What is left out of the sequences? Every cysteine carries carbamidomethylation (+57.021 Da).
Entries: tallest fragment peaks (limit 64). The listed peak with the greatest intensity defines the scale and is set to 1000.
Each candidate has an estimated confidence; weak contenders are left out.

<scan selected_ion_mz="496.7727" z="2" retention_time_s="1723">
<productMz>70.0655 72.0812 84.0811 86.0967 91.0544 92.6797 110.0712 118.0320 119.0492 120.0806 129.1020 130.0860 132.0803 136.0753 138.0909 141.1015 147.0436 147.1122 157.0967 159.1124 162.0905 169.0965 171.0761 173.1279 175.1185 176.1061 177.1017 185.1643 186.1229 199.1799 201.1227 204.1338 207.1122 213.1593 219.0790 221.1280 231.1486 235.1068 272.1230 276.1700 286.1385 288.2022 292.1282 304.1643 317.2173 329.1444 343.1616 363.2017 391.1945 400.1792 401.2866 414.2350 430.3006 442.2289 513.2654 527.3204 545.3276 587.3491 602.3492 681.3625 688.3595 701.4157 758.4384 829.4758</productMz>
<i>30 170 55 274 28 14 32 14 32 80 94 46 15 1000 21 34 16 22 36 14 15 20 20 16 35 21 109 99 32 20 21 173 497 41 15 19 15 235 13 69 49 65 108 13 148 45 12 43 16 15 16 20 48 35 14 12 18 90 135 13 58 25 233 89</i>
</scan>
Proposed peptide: unassigned

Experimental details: The sample: method: data-dependent acquisition. Protease for the digest: trypsin. Note that fragmentation was by HCD.